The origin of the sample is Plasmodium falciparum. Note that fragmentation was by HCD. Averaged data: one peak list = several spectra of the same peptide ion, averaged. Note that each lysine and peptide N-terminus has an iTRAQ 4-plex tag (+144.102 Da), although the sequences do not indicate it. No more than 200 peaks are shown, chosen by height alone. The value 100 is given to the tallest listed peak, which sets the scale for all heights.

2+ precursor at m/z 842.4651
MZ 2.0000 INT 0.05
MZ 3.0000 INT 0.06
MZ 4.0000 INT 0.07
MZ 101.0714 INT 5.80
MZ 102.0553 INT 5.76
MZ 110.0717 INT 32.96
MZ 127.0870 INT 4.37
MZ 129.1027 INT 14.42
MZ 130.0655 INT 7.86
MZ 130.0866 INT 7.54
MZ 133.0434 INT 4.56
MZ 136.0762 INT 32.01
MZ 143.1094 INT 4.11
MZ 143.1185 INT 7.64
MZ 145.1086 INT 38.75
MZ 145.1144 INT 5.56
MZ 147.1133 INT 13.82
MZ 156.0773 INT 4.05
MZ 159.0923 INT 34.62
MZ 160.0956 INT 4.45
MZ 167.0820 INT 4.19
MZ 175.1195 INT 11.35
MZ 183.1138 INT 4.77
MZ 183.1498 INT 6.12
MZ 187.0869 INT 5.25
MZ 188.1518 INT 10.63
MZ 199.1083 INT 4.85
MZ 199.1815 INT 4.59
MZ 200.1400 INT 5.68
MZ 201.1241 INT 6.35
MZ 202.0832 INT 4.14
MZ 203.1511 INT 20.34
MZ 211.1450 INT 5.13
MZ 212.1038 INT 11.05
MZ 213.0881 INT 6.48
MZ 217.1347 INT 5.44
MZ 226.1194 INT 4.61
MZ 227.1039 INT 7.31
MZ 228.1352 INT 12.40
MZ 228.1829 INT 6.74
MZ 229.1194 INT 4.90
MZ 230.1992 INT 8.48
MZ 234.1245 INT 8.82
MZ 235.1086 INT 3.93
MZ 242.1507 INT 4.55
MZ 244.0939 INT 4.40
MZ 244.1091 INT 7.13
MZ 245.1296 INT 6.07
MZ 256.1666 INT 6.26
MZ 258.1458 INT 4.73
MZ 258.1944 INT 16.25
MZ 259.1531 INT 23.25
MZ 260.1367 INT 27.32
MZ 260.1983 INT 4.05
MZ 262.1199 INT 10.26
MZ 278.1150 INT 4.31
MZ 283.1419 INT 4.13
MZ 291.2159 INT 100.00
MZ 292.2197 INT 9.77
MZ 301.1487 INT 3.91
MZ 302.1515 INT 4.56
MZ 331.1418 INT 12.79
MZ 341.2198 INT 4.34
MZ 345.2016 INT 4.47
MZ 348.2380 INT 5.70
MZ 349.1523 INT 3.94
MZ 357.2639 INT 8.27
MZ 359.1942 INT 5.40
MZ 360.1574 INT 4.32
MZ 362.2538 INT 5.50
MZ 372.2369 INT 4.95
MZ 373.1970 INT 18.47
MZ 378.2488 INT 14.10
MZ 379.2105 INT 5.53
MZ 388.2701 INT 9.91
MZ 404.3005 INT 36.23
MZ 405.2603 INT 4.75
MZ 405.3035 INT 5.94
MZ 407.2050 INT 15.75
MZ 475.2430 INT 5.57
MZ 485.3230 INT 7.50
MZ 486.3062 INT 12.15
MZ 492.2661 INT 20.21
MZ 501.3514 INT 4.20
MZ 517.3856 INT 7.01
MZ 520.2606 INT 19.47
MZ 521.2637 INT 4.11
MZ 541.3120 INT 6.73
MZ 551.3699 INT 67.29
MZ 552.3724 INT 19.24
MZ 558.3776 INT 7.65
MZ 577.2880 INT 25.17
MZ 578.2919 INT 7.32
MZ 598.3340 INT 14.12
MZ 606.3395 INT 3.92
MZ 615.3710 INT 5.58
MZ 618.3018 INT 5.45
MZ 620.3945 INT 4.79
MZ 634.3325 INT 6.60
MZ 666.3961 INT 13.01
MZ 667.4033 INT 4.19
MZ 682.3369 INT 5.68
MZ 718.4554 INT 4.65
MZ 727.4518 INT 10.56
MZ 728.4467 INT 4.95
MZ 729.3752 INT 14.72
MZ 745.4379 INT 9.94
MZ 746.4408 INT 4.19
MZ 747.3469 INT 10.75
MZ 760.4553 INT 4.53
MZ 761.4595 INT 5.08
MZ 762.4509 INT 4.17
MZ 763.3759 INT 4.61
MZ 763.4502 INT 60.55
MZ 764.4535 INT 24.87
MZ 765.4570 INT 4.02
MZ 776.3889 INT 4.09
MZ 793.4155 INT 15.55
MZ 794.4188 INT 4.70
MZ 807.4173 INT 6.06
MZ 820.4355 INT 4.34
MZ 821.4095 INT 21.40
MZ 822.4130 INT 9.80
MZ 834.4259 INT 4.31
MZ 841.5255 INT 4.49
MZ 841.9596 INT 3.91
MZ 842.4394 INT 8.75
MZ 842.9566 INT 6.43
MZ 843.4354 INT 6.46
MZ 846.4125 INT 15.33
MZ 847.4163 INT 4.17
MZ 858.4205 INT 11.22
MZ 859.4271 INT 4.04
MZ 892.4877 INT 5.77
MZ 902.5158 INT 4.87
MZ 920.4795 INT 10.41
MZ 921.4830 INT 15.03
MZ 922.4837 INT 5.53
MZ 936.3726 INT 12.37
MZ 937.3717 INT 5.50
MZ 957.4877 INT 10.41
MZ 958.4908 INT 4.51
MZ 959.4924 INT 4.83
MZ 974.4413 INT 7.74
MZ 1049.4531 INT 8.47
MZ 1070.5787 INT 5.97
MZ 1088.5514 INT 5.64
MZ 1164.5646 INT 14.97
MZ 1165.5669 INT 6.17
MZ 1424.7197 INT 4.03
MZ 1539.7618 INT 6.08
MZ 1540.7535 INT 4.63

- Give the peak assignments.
  y1 +K at 291.22; y2 +S at 378.25; y3 +Y at 541.31; y4 +G at 598.33; y5 +M at 729.38; y6 +E at 858.42; y7 +V at 957.49; y8 +L at 1070.58; b1 +L at 258.19; b2 +V at 357.26; b3 +E at 486.31; b5 +QL at 727.45; a1 at 230.20; internal-QLV at 341.22; internal-VEM at 360.16; imm Q at 101.07; imm E at 102.06; imm Y at 136.08; tag ion at 145.11; y1 isotope at 292.22; b5 isotope at 728.45; y6 isotope at 859.43; y7 isotope at 958.49; y7 2nd isotope at 959.49

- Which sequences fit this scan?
  LVEQLVEMGYSK, 0.99

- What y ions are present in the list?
  y1, y2, y3, y4, y5, y6, y7 and y8.

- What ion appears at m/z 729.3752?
  That's y5 at m/z 729.3752, in other words the last 5 residues (MGYSK), charge 1+.

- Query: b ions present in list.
  b1, b2, b3 and b5.